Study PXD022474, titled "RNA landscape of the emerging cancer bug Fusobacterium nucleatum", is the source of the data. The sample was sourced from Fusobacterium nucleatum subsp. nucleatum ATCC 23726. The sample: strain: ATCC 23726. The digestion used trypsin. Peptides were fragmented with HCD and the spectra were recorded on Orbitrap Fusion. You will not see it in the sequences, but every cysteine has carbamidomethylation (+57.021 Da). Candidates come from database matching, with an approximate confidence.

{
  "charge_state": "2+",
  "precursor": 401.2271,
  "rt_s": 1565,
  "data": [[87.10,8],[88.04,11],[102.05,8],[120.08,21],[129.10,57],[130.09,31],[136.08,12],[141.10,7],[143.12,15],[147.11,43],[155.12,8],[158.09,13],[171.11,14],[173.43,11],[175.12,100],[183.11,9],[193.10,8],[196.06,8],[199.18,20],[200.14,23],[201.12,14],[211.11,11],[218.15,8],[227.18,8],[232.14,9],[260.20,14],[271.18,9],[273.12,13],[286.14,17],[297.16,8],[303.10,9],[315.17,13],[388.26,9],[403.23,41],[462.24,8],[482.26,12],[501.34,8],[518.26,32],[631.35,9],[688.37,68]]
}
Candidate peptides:
1. IGIDIDR: secure, 99%
Modified residues: none | Molecular formula: C34H60N10O12 | Error: +0.5 ppm | Bonds covered: 5 of 6 | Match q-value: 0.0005 | Protein: Cell division protein FtsA (ftsA, D5RBA7) | Position in protein: 180-186 | Protein's organism: Fusobacterium nucleatum | Stretches of unproven order: I5-D6
Ion assignments:
| m/z | ion |
|---|---|
| 175.12 | y1 |
| 403.23 | y3 |
| 518.26 | y4 |
| 631.35 | y5 |
| 688.37 | y6 |
| 171.11 | b2 |
| 158.09 | y1-NH3 |
| 273.12 | y2-NH3 |
| 143.12 | a2 |
| 286.14 | internal GID |
| 88.04 | imm. D |